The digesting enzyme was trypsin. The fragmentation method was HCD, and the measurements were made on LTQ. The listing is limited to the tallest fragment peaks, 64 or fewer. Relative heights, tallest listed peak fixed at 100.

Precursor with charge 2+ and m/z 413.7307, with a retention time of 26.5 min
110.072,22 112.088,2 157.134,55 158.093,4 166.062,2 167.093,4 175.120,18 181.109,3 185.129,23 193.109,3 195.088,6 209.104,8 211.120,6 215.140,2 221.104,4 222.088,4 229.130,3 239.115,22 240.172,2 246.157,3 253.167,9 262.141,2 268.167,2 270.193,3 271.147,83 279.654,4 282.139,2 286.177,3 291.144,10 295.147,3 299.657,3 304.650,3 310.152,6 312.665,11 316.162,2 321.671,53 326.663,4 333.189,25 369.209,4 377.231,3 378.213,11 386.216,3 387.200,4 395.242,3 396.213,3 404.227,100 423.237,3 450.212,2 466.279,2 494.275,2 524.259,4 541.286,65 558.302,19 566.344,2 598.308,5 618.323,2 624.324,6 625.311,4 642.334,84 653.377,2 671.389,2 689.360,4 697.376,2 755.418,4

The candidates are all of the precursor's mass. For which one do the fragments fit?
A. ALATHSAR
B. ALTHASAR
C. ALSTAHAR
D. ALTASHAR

Choice B (ALTHASAR). b and y ions matched: 9 for A, 14 for B, 7 for C and 10 for D.

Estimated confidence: 99%
Interpreted peaks:
404.227 y4
642.334 y6
271.147 y5²⁺
541.286 y5
157.134 a2
321.671 y6²⁺
333.189 y3
185.129 b2
110.072 imm H
239.115 internal TH
175.120 y1
312.665 y6-H2O²⁺
378.213 y7²⁺
209.104 internal HA
310.152 internal THA
211.120 internal TH-CO
624.324 y6-H2O
221.104 internal TH-H2O
625.311 y6-NH3
755.418 y7
158.093 y1-NH3
524.259 y5-NH3
369.209 y7-H2O²⁺
387.200 y4-NH3
395.242 a4
286.177 b3
423.237 b4
386.216 y4-H2O
246.157 y2
181.109 internal HA-CO
229.130 y2-NH3
215.140 internal LT
316.162 y3-NH3
494.275 b5
466.279 a5
262.141 y5-H2O²⁺
112.088 imm R-NH3
268.167 b3-H2O